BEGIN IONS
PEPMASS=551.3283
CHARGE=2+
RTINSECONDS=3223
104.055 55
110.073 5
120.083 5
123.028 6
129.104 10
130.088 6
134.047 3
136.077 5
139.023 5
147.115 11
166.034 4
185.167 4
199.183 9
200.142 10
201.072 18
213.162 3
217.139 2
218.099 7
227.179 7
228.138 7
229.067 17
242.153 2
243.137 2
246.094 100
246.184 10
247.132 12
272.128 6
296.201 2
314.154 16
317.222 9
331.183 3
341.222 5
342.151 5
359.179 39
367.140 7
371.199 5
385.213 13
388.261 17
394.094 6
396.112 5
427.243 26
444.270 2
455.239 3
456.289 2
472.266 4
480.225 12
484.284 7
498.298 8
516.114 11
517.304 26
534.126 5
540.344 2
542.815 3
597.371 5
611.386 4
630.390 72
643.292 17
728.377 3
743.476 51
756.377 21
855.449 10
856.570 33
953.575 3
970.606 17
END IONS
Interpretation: MNLLIEAAVK
Confidence: 99%
Mods: none | Molecular formula: C49H88N12O14S | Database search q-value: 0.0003 | Protein: Foldase protein PrsA (prsA, A0AAW9K647) | Residues: 109-118 | Organism: Carnobacterium maltaromaticum | Observed mass: 1100.642 Da
Interpreted peaks:
ion	m/z
immonium M	104.055
y1-H2O	129.104
y1-NH3	130.088
y1	147.115
internal LL-CO	199.183
internal NL-CO	200.142
a2	218.099
internal LL	227.179
internal NL	228.138
b2-NH3	229.067
internal AAV	242.153
internal IE	243.137
b2	246.094
y2	246.184
internal EAA	272.128
y3	317.222
a3	331.183
internal NLL	341.222
b3-NH3	342.151
b3	359.179
internal EAAV	371.199
internal IEAA	385.213
y4	388.261
a4	444.270
b4-NH3	455.239
b4	472.266
y5	517.304
precursor-NH3²⁺	542.815
y6	630.390
y7	743.476
y9-NH3	953.575
y9	970.606

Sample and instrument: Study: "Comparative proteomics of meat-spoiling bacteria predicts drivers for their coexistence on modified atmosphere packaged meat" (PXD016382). Sample conditions: material: bacterial cells; medium: meat simulation medium; time: exponential growth phase. Digestion: trypsin. Instrument: Q Exactive HF-X; fragmentation: HCD.